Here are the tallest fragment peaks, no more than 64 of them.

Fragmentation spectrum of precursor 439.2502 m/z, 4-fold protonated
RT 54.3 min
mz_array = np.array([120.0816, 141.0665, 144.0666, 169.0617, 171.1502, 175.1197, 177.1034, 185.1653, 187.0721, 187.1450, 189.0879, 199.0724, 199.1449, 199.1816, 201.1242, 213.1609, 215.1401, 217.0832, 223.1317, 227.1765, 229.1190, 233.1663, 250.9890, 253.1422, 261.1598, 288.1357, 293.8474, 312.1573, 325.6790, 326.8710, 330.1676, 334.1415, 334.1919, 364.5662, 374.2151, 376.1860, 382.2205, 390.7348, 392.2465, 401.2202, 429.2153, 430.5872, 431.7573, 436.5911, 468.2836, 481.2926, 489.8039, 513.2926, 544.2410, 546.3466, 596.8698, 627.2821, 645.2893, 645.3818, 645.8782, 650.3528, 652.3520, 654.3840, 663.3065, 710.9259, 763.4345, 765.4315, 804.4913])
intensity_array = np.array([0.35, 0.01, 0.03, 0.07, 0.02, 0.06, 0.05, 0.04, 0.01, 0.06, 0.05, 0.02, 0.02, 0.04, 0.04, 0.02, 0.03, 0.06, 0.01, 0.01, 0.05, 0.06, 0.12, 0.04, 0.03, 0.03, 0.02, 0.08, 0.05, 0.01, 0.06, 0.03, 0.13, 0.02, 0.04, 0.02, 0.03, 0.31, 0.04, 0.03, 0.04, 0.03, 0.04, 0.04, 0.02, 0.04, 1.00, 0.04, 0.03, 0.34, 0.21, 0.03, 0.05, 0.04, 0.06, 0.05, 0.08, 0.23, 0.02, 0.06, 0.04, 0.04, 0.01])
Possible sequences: {"EGFLDTLVVLHRAGAR": "99%"}
Monoisotopic mass: 1752.9635 Da; Residues whose order the peaks leave open: E1-G2, H11-R12, A13-A15
Peak identities:
m/z 120.0816: imm F
m/z 169.0617: b2-H2O
m/z 171.1502: internal VV-CO
m/z 175.1197: y1
m/z 185.1653: internal LV-CO
m/z 187.0721: b2
m/z 187.1450: internal TL-CO
m/z 189.0879: internal DT-CO
m/z 199.0724: internal DT-H2O
m/z 199.1449: internal VV
m/z 201.1242: internal LD-CO
m/z 213.1609: internal LV
m/z 215.1401: internal TL
m/z 217.0832: internal DT
m/z 223.1317: y6+++
m/z 229.1190: internal LD
m/z 233.1663: internal FL-CO
m/z 261.1598: internal FL
m/z 293.8474: y8+++
m/z 312.1573: internal LDT-H2O
m/z 325.6790: y6-NH3++
m/z 326.8710: y9+++
m/z 330.1676: internal LDT
m/z 334.1415: b3
m/z 334.1919: y6++
m/z 364.5662: y10+++
m/z 374.2151: y4
m/z 376.1860: internal FLD
m/z 382.2205: y7-NH3++
m/z 390.7348: y7++
m/z 429.2153: b4-H2O
m/z 431.7573: y8-NH3++
m/z 436.5911: y12+++
m/z 481.2926: y9-NH3++
m/z 489.8039: y9++
m/z 513.2926: y5-NH3
m/z 544.2410: b5-H2O
m/z 546.3466: y10++
m/z 596.8698: y11++
m/z 645.2893: b6-H2O
m/z 645.3818: y12-H2O++
m/z 645.8782: y12-H2O++ iso1
m/z 650.3528: y6-NH3
m/z 654.3840: y12++
m/z 663.3065: b6
m/z 710.9259: y13++
m/z 763.4345: y7-NH3

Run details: The sample comes from Homo sapiens. The proteins underwent trypsin digestion. For these spectra the fragmentation method was HCD.